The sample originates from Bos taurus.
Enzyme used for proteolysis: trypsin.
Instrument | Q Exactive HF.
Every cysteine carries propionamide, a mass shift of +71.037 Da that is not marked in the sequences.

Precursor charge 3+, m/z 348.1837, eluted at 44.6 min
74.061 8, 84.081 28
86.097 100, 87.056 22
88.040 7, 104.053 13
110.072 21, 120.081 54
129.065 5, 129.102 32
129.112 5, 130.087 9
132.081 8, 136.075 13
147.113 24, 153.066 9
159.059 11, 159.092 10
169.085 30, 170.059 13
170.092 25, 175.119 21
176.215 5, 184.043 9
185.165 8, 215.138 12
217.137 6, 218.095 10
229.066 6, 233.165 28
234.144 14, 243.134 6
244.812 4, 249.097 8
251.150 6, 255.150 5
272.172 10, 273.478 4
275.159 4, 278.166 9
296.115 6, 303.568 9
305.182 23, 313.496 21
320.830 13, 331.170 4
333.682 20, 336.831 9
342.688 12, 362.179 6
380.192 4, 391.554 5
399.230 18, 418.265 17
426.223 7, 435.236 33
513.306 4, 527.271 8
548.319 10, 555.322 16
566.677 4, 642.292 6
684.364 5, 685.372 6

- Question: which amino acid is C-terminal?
  Lysine, written K.

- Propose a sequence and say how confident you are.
  NMLEHLASK (99%)

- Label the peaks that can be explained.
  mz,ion
74.06,y1++
84.08,immonium K-NH3
86.10,immonium L/I
87.06,a1
104.05,immonium M
110.07,immonium H
129.10,y1-H2O
130.09,y1-NH3
147.11,y1
218.10,a2
229.07,b2-NH3
234.14,y2
278.17,y5++
305.18,y3
333.68,y6-H2O++
342.69,y6++
362.18,int LEH-H2O
380.19,int LEH
399.23,y7++
418.27,y4
555.32,y5
684.36,y6

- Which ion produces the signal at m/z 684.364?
  You are looking at y6 at m/z 684.364, which corresponds to the last 6 residues (EHLASK), charge 1+.

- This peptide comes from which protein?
  Neutral alpha-glucosidase AB (GANAB, F1N6Y1), residues 473 to 481.

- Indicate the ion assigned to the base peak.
  The ion observed at m/z 86.097 is immonium L/I. It represents the immonium ion of leucine or isoleucine.

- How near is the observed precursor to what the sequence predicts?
  theoretical_mz=348.1832; error=+1.5 ppm.